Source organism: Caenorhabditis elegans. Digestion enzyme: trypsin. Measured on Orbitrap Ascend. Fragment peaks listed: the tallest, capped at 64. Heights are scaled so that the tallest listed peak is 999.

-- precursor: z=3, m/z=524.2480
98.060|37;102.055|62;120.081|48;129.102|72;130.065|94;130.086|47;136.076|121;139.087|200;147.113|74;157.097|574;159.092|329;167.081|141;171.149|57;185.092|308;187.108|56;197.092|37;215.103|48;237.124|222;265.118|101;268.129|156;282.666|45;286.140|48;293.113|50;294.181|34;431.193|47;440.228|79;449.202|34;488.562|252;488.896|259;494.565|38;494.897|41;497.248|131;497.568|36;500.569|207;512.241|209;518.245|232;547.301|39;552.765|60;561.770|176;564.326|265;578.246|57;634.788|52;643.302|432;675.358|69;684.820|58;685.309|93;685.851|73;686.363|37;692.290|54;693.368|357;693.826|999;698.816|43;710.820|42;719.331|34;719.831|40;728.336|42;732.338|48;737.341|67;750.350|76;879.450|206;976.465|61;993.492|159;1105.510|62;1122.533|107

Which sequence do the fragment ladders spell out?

Precursor m/z = 524.2480, charge = 3+, neutral mass = 1569.722 Da.

Stepping through the y ions from the C-terminus, beginning from water plus a proton (19.018):
y1 147.113: +128.095 = K
y2 294.181: +147.068 = F
y4 564.326: +270.145 = possibly N + R
y5 693.368: +129.042 = E
y6 879.450: +186.082 = W
y7 993.492: +114.042 = N
y8 1122.533: +129.041 = E
From the last y ion to the whole peptide (MH+): 448.20 = an open gap

Here is the b series, read from the N-terminus and starting from a proton (1.007):
b1 98.060: +97.053 = a mass that would fit P
b2 185.092: +87.032 = S
b3 286.140: +101.048 = T
b4 449.202: +163.062 = Y
b5 578.246: +129.044 = E
b6 692.290: +114.044 = N

The steps fix <gap 97.053>STYENWE<gap 270.145>FK, where a mass stands for residues that they leave open.

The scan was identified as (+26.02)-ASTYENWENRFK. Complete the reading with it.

Gap 97.053 -> (+26.02)-A (97.053)
Gap 270.145 -> NR (270.144)
Total: 1569.721 Da calculated, 1569.722 Da from the precursor.

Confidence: probable
Ions assigned: 147.113 [y1]; 294.181 [y2]; 564.326 [y4]; 282.666 [y4^2+]; 693.368 [y5]; 879.450 [y6]; 440.228 [y6^2+]; 993.492 [y7]; 497.248 [y7^2+]; 1122.533 [y8]; 561.770 [y8^2+]; 643.302 [y9^2+]; 693.826 [y10^2+]; 737.341 [y11^2+]; 98.060 [b1]; 185.092 [b2]; 286.140 [b3]; 449.202 [b4]; 578.246 [b5]; 692.290 [b6]; 129.102 [y1-H2O]; 130.086 [y1-NH3]; 547.301 [y4-NH3]; 675.358 [y5-H2O]; 976.465 [y7-NH3]; 1105.510 [y8-NH3]; 552.765 [y8-H2O^2+]; 634.788 [y9-NH3^2+]; 684.820 [y10-H2O^2+]; 685.309 [y10-NH3^2+]; 728.336 [y11-H2O^2+]; 167.081 [b2-H2O]; 268.129 [b3-H2O]; 431.193 [b4-H2O]; 157.097 [a2]; 518.245 [precursor-H2O^3+]; 237.124 [internal TY-CO]; 265.118 [internal TY]; 293.113 [internal YE]; 102.055 [imm(E)]; 120.081 [imm(F)]; 136.076 [imm(Y)]; 159.092 [imm(W)]